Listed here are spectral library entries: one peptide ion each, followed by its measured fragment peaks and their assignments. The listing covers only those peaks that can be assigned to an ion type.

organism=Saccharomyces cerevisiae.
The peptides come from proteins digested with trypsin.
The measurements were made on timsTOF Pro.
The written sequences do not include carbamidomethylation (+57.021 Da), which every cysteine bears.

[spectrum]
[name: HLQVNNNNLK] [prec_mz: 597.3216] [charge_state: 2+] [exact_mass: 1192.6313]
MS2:
(251.150;12) [b2]
(353.681;2) [b6 2+]
(361.201;5) [b3-H2O]
(374.236;2) [y3]
(379.209;5) [b3]
(588.318;2) [parent-H2O 2+]
(592.323;2) [b5]
(602.317;1) [y5]
(706.362;2) [b6]
(716.366;3) [y6]
(815.431;2) [y7]
(820.396;6) [b7]
(934.450;1) [b8]
(943.488;3) [y8]
(1193.635;100) [parent]
Assignment confidence: 99%

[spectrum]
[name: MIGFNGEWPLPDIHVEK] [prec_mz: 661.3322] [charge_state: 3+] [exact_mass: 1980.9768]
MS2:
(217.138;9) [a2]
(276.157;6) [y2]
(301.112;4) [internal NGE]
(419.226;15) [y7 2+]
(470.202;3) [internal GEWP]
(487.192;11) [internal NGEW]
(512.280;11) [y4]
(524.297;8) [y9 2+]
(524.797;10) [y9 2+ iso1]
(562.297;7) [internal PDIHV]
(603.264;3) [b6-NH3]
(607.345;4) [y5-H2O]
(617.328;5) [y10 2+]
(625.362;11) [y5]
(673.354;6) [y11-NH3 2+]
(691.336;8) [internal PDIHVE]
(710.358;5) [y12 2+]
(721.332;10) [a7]
(731.316;9) [b7-H2O]
(732.292;3) [b7-NH3]
(749.323;37) [b7]
(837.443;100) [y7]
(869.424;11) [y15 2+]
(907.411;4) [a8]
(918.381;7) [b8-NH3]
(935.406;30) [b8]
(950.529;11) [y8]
(1047.571;8) [y9]
(1737.852;25) [y15]
Assignment confidence: 99%

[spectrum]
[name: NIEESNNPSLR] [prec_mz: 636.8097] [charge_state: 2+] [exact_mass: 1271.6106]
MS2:
(200.138;12) [a2]
(228.137;14) [b2]
(288.198;8) [y2]
(339.166;4) [b3-H2O]
(357.175;31) [b3]
(472.286;62) [y4]
(486.219;7) [b4]
(523.252;10) [y9 2+]
(556.219;8) [b5-NH3]
(573.251;4) [b5]
(579.788;5) [y10 2+]
(586.333;7) [y5]
(627.804;4) [parent-H2O 2+]
(628.302;27) [parent-NH3 2+]
(687.284;5) [b6]
(700.368;13) [y6]
(787.402;83) [y7]
(801.332;11) [b7]
(898.426;7) [y8-H2O]
(916.445;100) [y8]
(1027.481;31) [y9-H2O]
(1045.490;48) [y9]
Assignment confidence: 99%